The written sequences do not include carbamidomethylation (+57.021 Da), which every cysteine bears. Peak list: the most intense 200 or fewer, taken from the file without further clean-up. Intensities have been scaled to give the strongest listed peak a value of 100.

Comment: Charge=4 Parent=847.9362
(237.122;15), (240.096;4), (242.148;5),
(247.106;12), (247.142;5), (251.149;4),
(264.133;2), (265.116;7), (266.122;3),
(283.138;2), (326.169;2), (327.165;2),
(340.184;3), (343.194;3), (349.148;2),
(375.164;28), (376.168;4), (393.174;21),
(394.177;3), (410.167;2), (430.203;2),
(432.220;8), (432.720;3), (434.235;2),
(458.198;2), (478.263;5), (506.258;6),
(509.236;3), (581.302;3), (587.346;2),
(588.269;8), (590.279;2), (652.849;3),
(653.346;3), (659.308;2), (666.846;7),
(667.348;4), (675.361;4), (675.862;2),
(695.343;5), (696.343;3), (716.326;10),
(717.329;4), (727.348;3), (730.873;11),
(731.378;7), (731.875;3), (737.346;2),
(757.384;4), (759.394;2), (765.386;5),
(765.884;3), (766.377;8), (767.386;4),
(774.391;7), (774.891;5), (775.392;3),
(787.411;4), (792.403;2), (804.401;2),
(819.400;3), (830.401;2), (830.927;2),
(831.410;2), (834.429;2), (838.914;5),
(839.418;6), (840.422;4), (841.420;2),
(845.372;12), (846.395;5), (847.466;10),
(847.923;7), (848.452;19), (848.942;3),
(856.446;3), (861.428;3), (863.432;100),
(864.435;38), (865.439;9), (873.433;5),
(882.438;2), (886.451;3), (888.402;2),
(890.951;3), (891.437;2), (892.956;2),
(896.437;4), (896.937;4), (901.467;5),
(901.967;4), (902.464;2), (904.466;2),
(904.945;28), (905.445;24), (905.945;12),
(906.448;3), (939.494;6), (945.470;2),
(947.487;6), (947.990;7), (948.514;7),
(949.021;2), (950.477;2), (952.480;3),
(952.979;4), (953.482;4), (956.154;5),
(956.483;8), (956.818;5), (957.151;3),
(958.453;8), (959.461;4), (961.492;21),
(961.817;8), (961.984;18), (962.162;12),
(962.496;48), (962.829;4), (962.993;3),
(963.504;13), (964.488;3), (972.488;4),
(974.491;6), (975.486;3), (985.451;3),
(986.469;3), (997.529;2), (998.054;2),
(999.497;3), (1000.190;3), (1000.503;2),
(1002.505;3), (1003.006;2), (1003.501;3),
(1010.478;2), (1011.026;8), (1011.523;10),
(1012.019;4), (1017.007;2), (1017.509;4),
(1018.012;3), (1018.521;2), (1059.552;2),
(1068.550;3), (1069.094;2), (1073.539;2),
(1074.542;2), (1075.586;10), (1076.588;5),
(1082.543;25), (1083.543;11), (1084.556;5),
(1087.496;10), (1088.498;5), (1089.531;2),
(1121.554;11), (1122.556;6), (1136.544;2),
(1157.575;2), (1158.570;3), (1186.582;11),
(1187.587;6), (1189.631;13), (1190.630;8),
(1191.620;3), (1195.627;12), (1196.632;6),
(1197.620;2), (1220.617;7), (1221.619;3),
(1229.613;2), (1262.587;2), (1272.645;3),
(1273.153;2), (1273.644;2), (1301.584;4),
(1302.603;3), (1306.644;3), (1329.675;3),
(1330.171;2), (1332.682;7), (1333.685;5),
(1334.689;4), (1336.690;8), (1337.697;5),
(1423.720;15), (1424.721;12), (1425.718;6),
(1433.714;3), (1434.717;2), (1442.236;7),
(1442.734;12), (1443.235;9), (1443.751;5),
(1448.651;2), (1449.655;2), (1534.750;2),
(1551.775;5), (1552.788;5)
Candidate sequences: {"YTQIPQLSSSR[Deamidated]PLDIHQSFNIVPANFTGTR": "45%", "YTQIPQ[Deamidated]LSSSRPLDIHQSFNIVPANFTGTR": "35%"}
Neutral mass: 3387.716 Da
Fragment ions for the leading candidate:
- 237.122: a2
- 242.148: int QI
- 247.106: b2-H2O
- 251.149: int IH
- 265.116: b2
- 266.122: int HQ
- 283.138: int PAN
- 326.169: int PLD
- 343.194: int TQI
- 349.148: int SFN
- 375.164: b3-H2O
- 376.168: b3-H2O isotope
- 393.174: b3
- 394.177: b3 isotope
- 430.203: int PANF
- 432.220: y8 2+
- 432.720: y8 2+ isotope
- 434.235: y4
- 478.263: a4
- 506.258: b4
- 581.302: y5
- 695.343: y6
- 696.343: y6 isotope
- 766.377: y7
- 767.386: y7 isotope
- 863.432: y8
- 864.435: y8 isotope
- 865.439: y8 2nd isotope
- 892.956: y16-NH3 2+
- 901.467: y16 2+
- 901.967: y16 2+ isotope
- 902.464: y16 2+ 2nd isotope
- 945.470: y9-NH3
- 950.477: y17-NH3 2+
- 962.496: y9
- 963.504: y9 isotope
- 974.491: b17-H2O 2+
- 1075.586: y10
- 1076.588: y10 isotope
- 1157.575: b20 2+
- 1189.631: y11
- 1190.630: y11 isotope
- 1220.617: y22-H2O 2+
- 1229.613: y22 2+
- 1329.675: y24 2+
- 1330.171: y24 2+ isotope
- 1336.690: y12
- 1337.697: y12 isotope
- 1423.720: y13
- 1424.721: y13 isotope
- 1425.718: y13 2nd isotope
- 1433.714: y26-NH3 2+
- 1442.236: y26 2+
- 1442.734: y26 2+ isotope
- 1443.235: y26 2+ 2nd isotope
- 1534.750: y14-NH3
- 1551.775: y14
- 1552.788: y14 isotope

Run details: The analysed material came from Phaeodactylum tricornutum. The peptides result from digestion with trypsin. Instrument used: Q Exactive Plus.